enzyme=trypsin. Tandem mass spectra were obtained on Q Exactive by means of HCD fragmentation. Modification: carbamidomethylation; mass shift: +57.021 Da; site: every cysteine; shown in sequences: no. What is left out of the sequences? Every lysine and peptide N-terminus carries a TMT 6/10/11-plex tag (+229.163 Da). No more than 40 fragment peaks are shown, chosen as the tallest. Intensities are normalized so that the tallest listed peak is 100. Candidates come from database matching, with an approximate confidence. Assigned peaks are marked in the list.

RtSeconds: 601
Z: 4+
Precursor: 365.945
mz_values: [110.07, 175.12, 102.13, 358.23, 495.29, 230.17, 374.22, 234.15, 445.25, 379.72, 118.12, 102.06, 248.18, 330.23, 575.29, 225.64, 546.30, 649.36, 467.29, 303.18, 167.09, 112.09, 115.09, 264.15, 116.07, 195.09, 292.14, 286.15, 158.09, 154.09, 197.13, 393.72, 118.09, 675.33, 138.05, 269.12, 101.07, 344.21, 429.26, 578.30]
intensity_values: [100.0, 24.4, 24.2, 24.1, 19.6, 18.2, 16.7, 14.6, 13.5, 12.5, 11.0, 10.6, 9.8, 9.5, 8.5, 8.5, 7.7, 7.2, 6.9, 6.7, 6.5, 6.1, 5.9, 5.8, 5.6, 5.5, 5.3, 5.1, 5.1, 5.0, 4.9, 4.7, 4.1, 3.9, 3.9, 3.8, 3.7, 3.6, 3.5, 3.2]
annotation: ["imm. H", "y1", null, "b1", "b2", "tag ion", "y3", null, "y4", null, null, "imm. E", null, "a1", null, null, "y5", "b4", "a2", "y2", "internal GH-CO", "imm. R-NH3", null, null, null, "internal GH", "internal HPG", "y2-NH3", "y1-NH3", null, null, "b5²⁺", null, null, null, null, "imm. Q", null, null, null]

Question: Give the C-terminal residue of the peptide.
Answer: Arginine, symbol R.

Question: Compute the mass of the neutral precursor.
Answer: By the relation M = (m/z − 1.00728) × 4, M is 1459.751 Da.

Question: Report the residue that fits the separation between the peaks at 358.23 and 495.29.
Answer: A residue mass of 137.06, that of histidine (H), matches the observed gap of 137.06.

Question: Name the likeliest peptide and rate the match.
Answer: QHPGHETAAQR (confident)